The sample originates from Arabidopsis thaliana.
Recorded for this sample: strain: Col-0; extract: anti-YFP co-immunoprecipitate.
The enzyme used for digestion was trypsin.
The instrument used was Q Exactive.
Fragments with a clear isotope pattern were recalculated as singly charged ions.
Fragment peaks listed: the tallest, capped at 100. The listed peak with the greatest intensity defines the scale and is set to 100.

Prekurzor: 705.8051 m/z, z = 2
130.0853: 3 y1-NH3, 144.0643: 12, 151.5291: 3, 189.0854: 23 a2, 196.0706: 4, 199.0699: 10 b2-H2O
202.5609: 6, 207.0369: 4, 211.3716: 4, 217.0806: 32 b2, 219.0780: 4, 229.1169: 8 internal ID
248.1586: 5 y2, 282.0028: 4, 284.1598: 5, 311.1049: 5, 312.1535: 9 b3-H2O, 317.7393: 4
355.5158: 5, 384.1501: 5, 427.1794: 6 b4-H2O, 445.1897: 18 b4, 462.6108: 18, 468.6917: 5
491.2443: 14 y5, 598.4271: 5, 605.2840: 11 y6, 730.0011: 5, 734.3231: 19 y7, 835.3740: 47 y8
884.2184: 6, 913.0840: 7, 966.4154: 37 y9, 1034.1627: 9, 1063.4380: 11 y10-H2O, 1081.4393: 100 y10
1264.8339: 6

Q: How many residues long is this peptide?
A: Residue count: 13.

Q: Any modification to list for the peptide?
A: No, there is none to report.

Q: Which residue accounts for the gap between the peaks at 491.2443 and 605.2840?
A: Peak-to-peak difference 114.0397; matches asparagine (N), residue mass 114.0429.

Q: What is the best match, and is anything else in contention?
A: DTIDMTENGGETK (99%)

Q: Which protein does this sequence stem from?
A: Sugar transporter ERD6 (ERD6, O04036), residues 269 to 281; the same sequence is also encoded elsewhere (other genes: 2).